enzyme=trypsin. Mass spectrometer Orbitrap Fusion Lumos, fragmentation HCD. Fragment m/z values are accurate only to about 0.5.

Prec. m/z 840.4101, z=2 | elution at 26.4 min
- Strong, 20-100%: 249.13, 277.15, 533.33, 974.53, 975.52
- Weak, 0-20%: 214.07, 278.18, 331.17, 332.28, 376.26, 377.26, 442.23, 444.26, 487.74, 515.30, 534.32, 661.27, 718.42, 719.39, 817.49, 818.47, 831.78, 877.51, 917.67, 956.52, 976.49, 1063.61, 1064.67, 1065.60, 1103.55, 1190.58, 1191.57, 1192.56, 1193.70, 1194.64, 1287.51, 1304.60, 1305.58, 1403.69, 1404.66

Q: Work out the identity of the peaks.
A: 533.33 -> y5; 719.39 -> y7; 877.51 -> y9; 974.53 -> y10; 487.74 -> y10++; 1103.55 -> y11; 1190.58 -> y12; 1304.60 -> y13; 1403.69 -> y14; 277.15 -> b2; 376.26 -> b3; 515.30 -> y5-H2O; 956.52 -> y10-H2O; 1287.51 -> y13-NH3; 249.13 -> a2; 534.32 -> y5 M+1; 975.52 -> y10 M+1; 1191.57 -> y12 M+1; 1305.58 -> y13 M+1; 1404.66 -> y14 M+1

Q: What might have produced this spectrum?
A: IYVNSEPGTGEPTTSK
Certainty: confident

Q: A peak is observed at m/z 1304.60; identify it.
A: The peak at m/z 1304.60 is the ion y13, which here means the last 13 residues (NSEPGTGEPTTSK), charge 1+.

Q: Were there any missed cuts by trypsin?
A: Count: 0.

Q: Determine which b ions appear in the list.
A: b2 and b3.